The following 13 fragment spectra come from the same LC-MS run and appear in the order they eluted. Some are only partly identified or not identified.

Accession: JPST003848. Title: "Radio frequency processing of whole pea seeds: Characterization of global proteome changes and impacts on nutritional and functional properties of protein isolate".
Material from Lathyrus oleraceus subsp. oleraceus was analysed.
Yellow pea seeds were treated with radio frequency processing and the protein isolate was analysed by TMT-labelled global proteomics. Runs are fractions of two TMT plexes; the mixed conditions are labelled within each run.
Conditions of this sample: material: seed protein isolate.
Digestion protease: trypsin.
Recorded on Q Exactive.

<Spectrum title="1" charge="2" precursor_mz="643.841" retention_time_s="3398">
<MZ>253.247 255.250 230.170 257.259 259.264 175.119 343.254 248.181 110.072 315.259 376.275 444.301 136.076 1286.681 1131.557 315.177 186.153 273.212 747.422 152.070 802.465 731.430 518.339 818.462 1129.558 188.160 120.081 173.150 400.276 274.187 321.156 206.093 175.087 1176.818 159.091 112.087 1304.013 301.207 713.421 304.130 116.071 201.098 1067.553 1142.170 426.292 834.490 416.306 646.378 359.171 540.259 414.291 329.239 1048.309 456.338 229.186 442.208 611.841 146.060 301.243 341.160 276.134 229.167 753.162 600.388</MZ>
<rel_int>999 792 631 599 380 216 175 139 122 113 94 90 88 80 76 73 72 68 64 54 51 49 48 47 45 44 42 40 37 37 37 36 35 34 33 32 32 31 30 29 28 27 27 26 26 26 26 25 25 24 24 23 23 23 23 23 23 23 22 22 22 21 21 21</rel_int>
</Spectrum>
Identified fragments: 230.17 cleaved tag, 175.12 y1, 343.25 b1, 315.26 a1, 444.30 b2, 136.08 immonium Y, 1286.68 parent, 802.47 b5, 731.43 b4, 321.16 y2-NH3, 159.09 immonium W, 112.09 immonium R-NH3, 713.42 b4-H2O, 426.29 b2-H2O, 416.31 a2, 611.84 parent-CH4SO++
Possible identities:
#1 (+229.16)-LTWTAM(+15.99)YR 55%
#2 (+229.16)-LTW(+15.99)TAMYR 15%
#3 none of these 30%

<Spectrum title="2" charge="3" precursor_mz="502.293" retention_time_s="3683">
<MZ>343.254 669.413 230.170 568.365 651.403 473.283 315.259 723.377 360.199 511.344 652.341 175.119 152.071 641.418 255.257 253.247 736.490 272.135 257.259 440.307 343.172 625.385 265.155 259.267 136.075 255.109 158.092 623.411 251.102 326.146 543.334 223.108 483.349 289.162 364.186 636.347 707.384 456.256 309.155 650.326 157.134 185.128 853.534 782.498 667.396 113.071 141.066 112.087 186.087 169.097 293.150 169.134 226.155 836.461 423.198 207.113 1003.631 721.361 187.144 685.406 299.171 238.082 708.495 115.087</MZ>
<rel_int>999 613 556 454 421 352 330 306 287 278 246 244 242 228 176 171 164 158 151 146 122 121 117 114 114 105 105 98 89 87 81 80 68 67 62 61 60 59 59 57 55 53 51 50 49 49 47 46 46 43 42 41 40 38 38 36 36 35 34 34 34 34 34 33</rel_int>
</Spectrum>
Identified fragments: -
Possible identities: not identified

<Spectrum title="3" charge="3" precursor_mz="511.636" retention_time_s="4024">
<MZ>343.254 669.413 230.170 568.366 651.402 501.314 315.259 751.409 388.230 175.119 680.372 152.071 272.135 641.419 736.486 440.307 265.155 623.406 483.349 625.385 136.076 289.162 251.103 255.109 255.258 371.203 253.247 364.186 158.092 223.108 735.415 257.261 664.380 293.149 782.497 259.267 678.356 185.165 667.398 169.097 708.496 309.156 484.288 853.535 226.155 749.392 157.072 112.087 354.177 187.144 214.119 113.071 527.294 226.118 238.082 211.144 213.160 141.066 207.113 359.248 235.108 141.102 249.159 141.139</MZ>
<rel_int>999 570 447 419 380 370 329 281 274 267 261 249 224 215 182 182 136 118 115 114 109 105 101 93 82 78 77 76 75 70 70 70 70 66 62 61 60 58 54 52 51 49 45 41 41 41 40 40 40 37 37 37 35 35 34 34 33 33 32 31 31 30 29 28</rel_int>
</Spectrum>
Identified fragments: -
Possible identities: unassigned

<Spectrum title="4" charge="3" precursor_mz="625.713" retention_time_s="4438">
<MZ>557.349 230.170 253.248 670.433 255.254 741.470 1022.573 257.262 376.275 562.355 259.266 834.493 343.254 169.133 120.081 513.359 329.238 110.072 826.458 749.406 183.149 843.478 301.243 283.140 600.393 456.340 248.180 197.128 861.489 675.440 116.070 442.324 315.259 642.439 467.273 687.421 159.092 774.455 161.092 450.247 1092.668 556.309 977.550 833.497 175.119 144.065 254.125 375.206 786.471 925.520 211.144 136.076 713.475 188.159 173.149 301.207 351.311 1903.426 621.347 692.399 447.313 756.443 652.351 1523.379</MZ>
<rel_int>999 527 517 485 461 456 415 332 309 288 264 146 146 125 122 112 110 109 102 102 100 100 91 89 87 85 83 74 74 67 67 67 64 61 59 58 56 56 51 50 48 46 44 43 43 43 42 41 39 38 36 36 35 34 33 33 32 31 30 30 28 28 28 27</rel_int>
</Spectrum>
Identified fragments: 230.17 cleaved tag, 376.28 y1, 562.36 y2, 343.25 b1, 513.36 b3, 843.48 b7-H2O, 600.39 b4, 456.34 b2, 861.49 b7, 675.44 y3, 315.26 a1, 687.42 b5, 159.09 immonium W, 774.46 b6, 833.50 a7, 786.47 y4-NH3, 756.44 b6-H2O
Possible identities:
#1 (+229.16)-LLGSSSSPIQIWK(+229.16) picked at isotope +1 99%

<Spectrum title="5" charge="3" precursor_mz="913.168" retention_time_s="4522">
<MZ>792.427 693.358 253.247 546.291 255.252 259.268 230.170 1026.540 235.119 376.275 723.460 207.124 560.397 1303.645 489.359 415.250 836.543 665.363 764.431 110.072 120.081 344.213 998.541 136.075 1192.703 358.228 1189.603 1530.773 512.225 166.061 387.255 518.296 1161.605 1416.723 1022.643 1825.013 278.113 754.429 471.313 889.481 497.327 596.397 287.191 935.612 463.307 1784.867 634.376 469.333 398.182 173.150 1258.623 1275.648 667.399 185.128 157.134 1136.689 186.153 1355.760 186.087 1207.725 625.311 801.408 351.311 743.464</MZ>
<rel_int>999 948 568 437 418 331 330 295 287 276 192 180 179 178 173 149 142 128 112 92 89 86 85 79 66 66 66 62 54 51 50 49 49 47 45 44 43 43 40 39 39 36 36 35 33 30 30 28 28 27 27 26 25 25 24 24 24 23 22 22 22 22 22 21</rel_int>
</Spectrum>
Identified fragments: 792.43 b5, 693.36 b4, 546.29 b3, 230.17 cleaved tag, 1026.54 b7, 235.12 PH internal, 376.28 y1, 723.46 y4, 207.12 PH-CO internal, 560.40 y3, 1303.65 b9, 489.36 y2, 415.25 b2, 836.54 y5, 665.36 a4, 764.43 a5, 110.07 immonium H, 120.08 immonium F, 344.21 b1, 998.54 a7, 136.08 immonium Y, 1189.60 b8, 1530.77 b11, 512.23 PHYN internal, 387.26 a2, 518.30 a3, 1161.61 a8, 1416.72 b10, 1022.64 y7, 278.11 YN internal, 889.48 b6, 935.61 y6, 1784.87 b14-H2O, 398.18 PHY internal, 1275.65 a9, 185.13 AL internal, 157.13 AL-CO internal, 1136.69 y8, 186.09 NA internal, 1207.73 y9, 625.31 PHYNL internal, 801.41 b12++
Possible identities:
#1 (+229.16)-NAMFVPHYNLNANSVIYALK(+229.16) 75%
#2 none of these 25%

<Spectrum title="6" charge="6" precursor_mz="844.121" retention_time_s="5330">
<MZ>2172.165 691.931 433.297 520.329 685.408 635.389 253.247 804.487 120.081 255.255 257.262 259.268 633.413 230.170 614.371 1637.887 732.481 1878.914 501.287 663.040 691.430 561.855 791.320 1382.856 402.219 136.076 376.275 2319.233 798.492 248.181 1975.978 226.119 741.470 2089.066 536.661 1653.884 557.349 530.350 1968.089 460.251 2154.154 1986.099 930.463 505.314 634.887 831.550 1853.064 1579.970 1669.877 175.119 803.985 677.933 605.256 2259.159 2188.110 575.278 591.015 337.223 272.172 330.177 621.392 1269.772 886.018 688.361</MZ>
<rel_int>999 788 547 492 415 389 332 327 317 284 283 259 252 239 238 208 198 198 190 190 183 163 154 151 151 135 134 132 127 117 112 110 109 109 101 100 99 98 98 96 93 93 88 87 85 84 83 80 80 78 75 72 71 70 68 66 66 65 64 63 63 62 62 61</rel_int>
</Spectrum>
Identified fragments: 433.30 y2, 520.33 y3, 120.08 immonium F, 633.41 y4, 230.17 cleaved tag, 732.48 y5, 136.08 immonium Y, 376.28 y1, 831.55 y6
Possible identities:
#1 [+229.1629]-K[+229.1629]AYSTFDANGNSFLASVQTSHNISSTAHRC[+45.9877]HYILVVLSGK[+229.1629] picked at isotope +2 30%
#2 [+229.1629]-K[+229.1629]AYSTFDAN[+0.9840]GNSFLASVQTSHNISSTAHRC[+45.9877]HYILVVLSGK[+229.1629] picked at isotope +1 20%
#3 none of these 50%

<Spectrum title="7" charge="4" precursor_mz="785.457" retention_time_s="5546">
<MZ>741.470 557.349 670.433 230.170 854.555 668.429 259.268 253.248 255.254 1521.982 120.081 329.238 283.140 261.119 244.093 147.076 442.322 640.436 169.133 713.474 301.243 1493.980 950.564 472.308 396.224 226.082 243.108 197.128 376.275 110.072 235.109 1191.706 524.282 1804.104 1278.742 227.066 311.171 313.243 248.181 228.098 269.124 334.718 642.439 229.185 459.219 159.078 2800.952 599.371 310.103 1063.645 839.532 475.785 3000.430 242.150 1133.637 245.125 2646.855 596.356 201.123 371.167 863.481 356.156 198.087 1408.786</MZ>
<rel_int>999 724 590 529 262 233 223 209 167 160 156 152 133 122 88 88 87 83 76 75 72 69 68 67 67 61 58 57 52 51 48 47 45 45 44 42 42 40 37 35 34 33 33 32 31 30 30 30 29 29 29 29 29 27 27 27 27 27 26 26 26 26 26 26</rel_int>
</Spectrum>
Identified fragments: 741.47 b5, 557.35 b3, 670.43 b4, 230.17 cleaved tag, 854.56 b6, 668.43 PVNK(+229.16) internal, 1521.98 b10, 120.08 immonium F, 329.24 b1, 283.14 PGQ internal, 261.12 y2, 244.09 y2-NH3, 147.08 y1, 442.32 b2, 169.13 PV-CO internal, 713.47 a5, 301.24 a1, 1493.98 a10, 472.31 NK(+229.16) internal, 396.22 PGQL internal, 243.11 y2-H2O, 197.13 PV internal, 235.11 SF internal, 524.28 PGQLQ internal, 1804.10 b13, 311.17 PVN internal, 642.44 a4, 159.08 GT internal, 242.15 QL internal, 201.12 LS internal, 371.17 y3-H2O
Possible identities:
#1 (+229.16)-VLDLAIPVNK(+229.16)PGQLQSFLLSGTQNQ 90%

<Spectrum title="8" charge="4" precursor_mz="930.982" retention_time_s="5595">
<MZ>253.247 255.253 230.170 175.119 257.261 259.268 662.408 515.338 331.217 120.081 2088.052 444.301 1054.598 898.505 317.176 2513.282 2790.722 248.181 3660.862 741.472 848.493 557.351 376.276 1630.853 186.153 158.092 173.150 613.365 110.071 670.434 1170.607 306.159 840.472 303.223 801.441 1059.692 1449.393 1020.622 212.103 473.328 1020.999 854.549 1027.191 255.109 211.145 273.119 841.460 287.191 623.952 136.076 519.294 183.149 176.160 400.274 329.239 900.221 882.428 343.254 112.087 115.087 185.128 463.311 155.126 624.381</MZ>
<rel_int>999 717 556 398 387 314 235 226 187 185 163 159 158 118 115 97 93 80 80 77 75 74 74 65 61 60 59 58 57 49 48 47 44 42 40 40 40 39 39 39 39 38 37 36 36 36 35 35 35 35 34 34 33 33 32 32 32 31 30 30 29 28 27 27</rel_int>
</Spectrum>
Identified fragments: 230.17 cleaved tag, 175.12 y1, 662.41 b4, 515.34 b3, 331.22 b1, 120.08 immonium F, 444.30 b2, 1054.60 y9, 898.51 y8, 2513.28 y19, 848.49 b5, 158.09 y1-NH3, 613.37 y5, 840.47 b10++, 303.22 a1, 801.44 y7, 1021.00 y17++, 273.12 y2-NH3, 136.08 immonium Y, 519.29 y9-NH3++, 112.09 immonium R-NH3
Possible identities:
#1 (+229.16)-TLAFWLMDK(+229.16)DMYDFMALDRPSTPLIDR picked at isotope +1 90%

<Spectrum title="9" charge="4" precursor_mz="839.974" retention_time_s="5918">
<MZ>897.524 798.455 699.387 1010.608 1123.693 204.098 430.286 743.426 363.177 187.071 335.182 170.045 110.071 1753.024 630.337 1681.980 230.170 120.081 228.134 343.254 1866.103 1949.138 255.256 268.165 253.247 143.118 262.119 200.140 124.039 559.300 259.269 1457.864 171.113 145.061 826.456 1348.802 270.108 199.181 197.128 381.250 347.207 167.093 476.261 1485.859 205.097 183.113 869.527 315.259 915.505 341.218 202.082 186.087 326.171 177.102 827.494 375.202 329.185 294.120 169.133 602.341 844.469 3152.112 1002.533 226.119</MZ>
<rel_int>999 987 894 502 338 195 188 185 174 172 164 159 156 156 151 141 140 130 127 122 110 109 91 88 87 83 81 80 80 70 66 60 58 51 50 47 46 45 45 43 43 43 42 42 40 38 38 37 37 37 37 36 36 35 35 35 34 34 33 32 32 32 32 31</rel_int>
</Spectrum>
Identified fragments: 897.52 b7, 798.46 b6, 699.39 b5, 1010.61 b8, 1123.69 b9, 204.10 y2, 430.29 b2, 363.18 PAGH internal, 187.07 y2-NH3, 110.07 immonium H, 1753.02 b16, 1681.98 b15, 230.17 cleaved tag, 120.08 immonium F, 228.13 NL internal, 343.25 b1, 1866.10 b17, 1949.14 b18-H2O, 268.17 PVA internal, 143.12 VA-CO internal, 262.12 GFG internal, 200.14 NL-CO internal, 559.30 PAGHPV internal, 1457.86 a13, 171.11 VA internal, 1348.80 b12, 270.11 PGD internal, 197.13 PV internal, 381.25 PVAI internal, 1485.86 b13, 205.10 GF internal, 869.53 a7, 315.26 a1, 341.22 LNL internal, 202.08 SN internal, 186.09 y2-H2O, 177.10 GF-CO internal, 375.20 LGFG internal, 169.13 PV-CO internal, 226.12 PAG internal
Possible identities:
#1 (+229.16)-LSPGDVVIIPAGHPVAITASSNLNLLGFGINA 90%

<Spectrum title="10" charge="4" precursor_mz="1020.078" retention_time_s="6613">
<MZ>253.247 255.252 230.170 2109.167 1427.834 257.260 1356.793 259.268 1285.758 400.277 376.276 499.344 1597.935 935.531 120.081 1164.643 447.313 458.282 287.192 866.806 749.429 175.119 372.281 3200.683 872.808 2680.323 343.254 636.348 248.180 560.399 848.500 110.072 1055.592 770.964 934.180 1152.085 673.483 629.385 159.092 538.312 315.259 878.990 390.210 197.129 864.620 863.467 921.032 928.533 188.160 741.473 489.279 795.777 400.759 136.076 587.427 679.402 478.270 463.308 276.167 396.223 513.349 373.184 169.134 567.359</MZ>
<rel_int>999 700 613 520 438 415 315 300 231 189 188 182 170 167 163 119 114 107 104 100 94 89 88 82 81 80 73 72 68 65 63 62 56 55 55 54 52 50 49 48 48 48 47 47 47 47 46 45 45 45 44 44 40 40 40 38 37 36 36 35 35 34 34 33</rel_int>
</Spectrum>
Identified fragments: 230.17 cleaved tag, 1427.83 b9, 1356.79 b8, 1285.76 b7, 376.28 y1, 1597.94 b11, 120.08 immonium F, 447.31 y2, 560.40 y3, 770.96 b10++, 673.48 y4, 159.09 immonium W, 538.31 b5++, 587.43 b1
Possible identities:
#1 (+229.16)-K(+229.16)PDFEPIAAIGIEIWTM(+15.99)QDGILFDNILIAK(+229.16) picked at isotope +2 60%
#2 (+229.16)-K(+229.16)PDFEPIAAIGIEIW(+15.99)TMQDGILFDNILIAK(+229.16) picked at isotope +2 25%
#3 none of these 15%

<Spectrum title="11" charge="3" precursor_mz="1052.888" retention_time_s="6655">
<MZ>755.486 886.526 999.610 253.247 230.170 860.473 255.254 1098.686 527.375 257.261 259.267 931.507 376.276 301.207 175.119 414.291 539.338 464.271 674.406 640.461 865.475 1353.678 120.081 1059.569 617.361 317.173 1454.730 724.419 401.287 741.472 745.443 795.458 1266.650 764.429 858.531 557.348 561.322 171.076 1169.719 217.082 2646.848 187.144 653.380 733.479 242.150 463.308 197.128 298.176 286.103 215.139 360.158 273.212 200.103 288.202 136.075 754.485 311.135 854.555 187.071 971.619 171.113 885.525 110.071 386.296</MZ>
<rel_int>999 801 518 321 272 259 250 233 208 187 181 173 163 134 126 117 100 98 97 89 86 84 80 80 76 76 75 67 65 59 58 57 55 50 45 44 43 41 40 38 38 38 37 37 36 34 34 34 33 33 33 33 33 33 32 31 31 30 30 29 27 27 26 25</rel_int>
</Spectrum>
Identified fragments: 755.49 b5, 886.53 b6, 999.61 b7, 230.17 cleaved tag, 1098.69 b8, 527.38 b3, 301.21 b1, 175.12 y1, 414.29 b2, 640.46 b4, 865.48 y7, 1353.68 y11, 120.08 immonium F, 617.36 y5, 1454.73 y12, 401.29 y3, 1266.65 y10, 764.43 y6, 858.53 a6, 1169.72 b9, 217.08 DT internal, 242.15 VAA internal, 360.16 LDM internal, 273.21 a1, 288.20 y2, 971.62 a7, 171.11 VA internal, 386.30 a2
Possible identities:
#1 (+229.16)-AILLDMIVAASDTSATSSQWTFSELLR picked at isotope +1 99%

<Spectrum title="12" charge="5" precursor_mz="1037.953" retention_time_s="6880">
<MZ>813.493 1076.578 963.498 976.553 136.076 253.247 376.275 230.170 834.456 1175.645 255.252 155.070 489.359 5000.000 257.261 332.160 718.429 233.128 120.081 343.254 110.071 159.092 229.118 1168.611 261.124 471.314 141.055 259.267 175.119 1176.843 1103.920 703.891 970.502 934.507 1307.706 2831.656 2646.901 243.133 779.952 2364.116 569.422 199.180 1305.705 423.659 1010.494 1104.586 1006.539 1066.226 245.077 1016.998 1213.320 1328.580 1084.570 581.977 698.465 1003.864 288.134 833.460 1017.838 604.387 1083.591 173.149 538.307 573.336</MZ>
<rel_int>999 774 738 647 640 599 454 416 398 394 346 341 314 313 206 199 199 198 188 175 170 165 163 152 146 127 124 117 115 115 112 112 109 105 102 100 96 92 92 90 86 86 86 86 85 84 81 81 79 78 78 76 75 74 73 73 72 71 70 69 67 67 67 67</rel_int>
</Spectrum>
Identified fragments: 813.49 b5, 976.55 b6, 136.08 immonium Y, 376.28 y1, 230.17 cleaved tag, 489.36 y2, 332.16 PYA internal, 718.43 y4, 343.25 b1, 159.09 immonium W, 1168.61 y8, 934.51 y6, 1307.71 b9, 569.42 b3, 1010.49 y15-NH3++, 1084.57 y23+++, 698.47 b4, 833.46 y5, 604.39 y3
Possible identities:
#1 (+229.16)-LLIEDYPYAVDGLEIWTAIK(+229.16)TWVQDYVSLYYATDNDIK(+229.16) picked at isotope +1 85%
#2 none of these 15%

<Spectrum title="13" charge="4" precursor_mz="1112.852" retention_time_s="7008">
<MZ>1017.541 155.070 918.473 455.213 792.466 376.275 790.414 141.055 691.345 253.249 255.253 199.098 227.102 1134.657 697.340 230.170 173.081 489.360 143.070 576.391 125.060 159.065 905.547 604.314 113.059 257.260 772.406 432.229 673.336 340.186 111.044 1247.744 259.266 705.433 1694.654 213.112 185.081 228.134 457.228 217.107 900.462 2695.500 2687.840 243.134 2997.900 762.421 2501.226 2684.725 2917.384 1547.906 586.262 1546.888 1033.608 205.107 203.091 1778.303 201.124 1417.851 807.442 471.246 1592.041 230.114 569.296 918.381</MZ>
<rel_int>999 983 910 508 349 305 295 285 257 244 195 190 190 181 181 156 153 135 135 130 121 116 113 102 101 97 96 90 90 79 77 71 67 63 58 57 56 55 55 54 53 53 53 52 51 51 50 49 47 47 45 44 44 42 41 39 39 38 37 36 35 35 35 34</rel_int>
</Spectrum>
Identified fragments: 1017.54 b8, 918.47 b7, 455.21 PELD internal, 792.47 y5, 376.28 y1, 790.41 b6, 691.35 b5, 227.10 PE internal, 1134.66 y8, 697.34 PELDLE internal, 230.17 cleaved tag, 489.36 y2, 576.39 y3, 905.55 y6, 604.31 b4, 772.41 b6-H2O, 432.23 b2, 673.34 b5-H2O, 340.19 PEL internal, 1247.74 y9, 705.43 y4, 228.13 VQ internal, 900.46 b7-H2O, 243.13 EL internal, 762.42 a6, 1546.89 y12, 1033.61 y7, 201.12 VT internal, 1417.85 y11, 471.25 ELDL internal, 230.11 TQ internal
Possible identities:
#1 (+229.16)-SDTASVQVPELDLELASGTMGGLVTTVEGLITQISESLK(+229.16) picked at isotope +1 90%